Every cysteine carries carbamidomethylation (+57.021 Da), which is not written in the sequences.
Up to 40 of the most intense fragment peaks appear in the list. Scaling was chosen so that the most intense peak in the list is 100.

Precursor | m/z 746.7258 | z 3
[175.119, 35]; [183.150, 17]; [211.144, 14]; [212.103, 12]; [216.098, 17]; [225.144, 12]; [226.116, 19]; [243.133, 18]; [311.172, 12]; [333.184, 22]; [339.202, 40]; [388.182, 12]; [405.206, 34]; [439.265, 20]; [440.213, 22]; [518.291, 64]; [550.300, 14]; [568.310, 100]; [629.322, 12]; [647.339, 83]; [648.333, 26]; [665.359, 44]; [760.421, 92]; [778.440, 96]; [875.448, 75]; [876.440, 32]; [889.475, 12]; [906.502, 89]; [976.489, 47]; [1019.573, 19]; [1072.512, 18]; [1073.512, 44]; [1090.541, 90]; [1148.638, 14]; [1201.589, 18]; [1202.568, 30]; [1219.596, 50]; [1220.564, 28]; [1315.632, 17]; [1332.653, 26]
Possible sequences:
1) KPNVEPLQLENTDIELTER (almost certain)
Modifications: none; Precursor mass error: +0.7 ppm; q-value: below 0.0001; Organism: Streptococcus pneumoniae; Precursor neutral mass: 2237.156 Da
Labelled peaks:
[175.119, 35] [y1]; [183.150, 17] [int(PL-CO)]; [211.144, 14] [int(PL)]; [212.103, 12] [int(PN)]; [216.098, 17] [int(NT)]; [225.144, 12] [?]; [226.116, 19] [?]; [243.133, 18] [int(LE)]; [311.172, 12] [int(PNV)]; [333.184, 22] [b6(2+)]; [339.202, 40] [int(PLQ)]; [388.182, 12] [y3-NH3]; [405.206, 34] [y3]; [439.265, 20] [b4]; [440.213, 22] [int(PNVE)]; [518.291, 64] [y4]; [550.300, 14] [b5-H2O]; [568.310, 100] [b5]; [629.322, 12] [y5-H2O]; [647.339, 83] [y5]; [648.333, 26] [b6-NH3]; [665.359, 44] [b6]; [760.421, 92] [y6]; [778.440, 96] [b7]; [875.448, 75] [y7]; [876.440, 32] [?]; [889.475, 12] [b8-NH3]; [906.502, 89] [b8]; [976.489, 47] [y8]; [1019.573, 19] [b9]; [1072.512, 18] [y9-H2O]; [1073.512, 44] [y9-NH3]; [1090.541, 90] [y9]; [1148.638, 14] [b10]; [1201.589, 18] [y10-H2O]; [1202.568, 30] [y10-NH3]; [1219.596, 50] [y10]; [1220.564, 28] [?]; [1315.632, 17] [y11-NH3]; [1332.653, 26] [y11]

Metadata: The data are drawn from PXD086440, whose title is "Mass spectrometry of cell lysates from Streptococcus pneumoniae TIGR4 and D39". Species listed for the study: Streptococcus pneumoniae TIGR4 and Streptococcus pneumoniae D39. Recorded for this sample: strain: TIGR4; genotype: wild type; material: cell lysate; extract: size-exclusion fractions 4-5, >10 kDa, SDS-PAGE band. Proteins were proteolysed with trypsin. Spectra from Q Exactive HF.